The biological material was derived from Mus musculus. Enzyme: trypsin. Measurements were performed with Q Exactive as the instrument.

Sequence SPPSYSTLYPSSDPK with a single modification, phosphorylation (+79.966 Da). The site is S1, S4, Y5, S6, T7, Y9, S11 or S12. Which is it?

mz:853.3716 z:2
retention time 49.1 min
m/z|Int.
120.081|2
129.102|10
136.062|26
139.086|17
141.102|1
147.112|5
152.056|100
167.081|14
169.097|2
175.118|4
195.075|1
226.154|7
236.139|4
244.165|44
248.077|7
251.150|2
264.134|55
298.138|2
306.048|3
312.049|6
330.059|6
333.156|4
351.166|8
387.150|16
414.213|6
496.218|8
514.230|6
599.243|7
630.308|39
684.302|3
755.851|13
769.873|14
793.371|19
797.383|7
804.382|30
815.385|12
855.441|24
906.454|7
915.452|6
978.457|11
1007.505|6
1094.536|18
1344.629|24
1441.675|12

The site of modification is S1; the peptide is S(ph)PPSYSTLYPSSDPK. Putting the modification on S1 matches y14²⁺ at 769.873, y12 at 1344.629 and y13 at 1441.675; putting it on S4 does not. With the modification on S1 there is a fit to y14²⁺ at 769.873, y12 at 1344.629 and y13 at 1441.675; with it on Y5 there is not. A modification at S1 accounts for y14²⁺ at 769.873, y10 at 1094.536 and y12 at 1344.629, whereas one at S6 does not.

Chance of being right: 0.99
What each peak is: 129.102 [y1-H2O], 147.112 [y1], 167.081 [b2-H3PO4], 226.154 [y2-H2O], 244.165 [y2], 264.134 [b3-H3PO4], 351.166 [b4-H3PO4], 387.150 [int(PSSD)], 514.230 [b5-H3PO4], 630.308 [y6], 769.873 [y14²⁺], 793.371 [y7], 804.382 [p-H3PO4²⁺], 815.385 [b8-H3PO4], 906.454 [y8], 978.457 [b9-H3PO4], 1007.505 [y9], 1094.536 [y10], 1344.629 [y12], 1441.675 [y13]